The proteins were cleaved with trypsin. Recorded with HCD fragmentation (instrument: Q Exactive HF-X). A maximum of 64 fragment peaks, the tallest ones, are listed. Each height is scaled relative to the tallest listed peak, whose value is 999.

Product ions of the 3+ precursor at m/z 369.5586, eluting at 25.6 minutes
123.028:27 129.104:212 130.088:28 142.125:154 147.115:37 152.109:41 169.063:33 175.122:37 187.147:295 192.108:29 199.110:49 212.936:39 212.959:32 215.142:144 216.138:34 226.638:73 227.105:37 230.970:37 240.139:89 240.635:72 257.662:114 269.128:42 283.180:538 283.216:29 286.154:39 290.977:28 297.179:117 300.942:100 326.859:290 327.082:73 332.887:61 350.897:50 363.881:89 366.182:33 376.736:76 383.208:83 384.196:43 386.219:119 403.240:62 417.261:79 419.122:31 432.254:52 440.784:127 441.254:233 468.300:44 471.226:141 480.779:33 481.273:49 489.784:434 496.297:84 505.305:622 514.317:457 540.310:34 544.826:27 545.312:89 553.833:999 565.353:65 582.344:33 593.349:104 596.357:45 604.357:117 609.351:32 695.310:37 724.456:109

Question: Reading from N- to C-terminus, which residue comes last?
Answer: Residue: lysine (K).

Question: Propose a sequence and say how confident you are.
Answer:
* PERPLPNRK (prob. 99%)

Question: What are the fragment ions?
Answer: y(1) +K 147.115, y(3) +NR 417.261, y(4) +P 514.317, y(4)++ 257.662, y(6) +PL 724.456, y(7)++ +R 440.784, y(8)++ +E 505.305, b(2) +PE 227.105, b(3) +R 383.208, b(3)++ 192.108, b(4)++ +P 240.635, b(5) +L 593.349, b(5)++ 297.179, b(8)++ +PNR 480.779, y(1)-H2O 129.104, y(1)-NH3 130.088, y(8)-H2O++ 496.297, b(3)-NH3 366.182, a(2) 199.110, a(5) 565.353, prec-NH3+++ 363.881, prec++ 553.833

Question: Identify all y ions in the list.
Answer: y1, y3, y4, y6, y7 and y8.

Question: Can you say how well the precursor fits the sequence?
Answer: With a calculated m/z of 369.5525, the error comes to +16.5 ppm.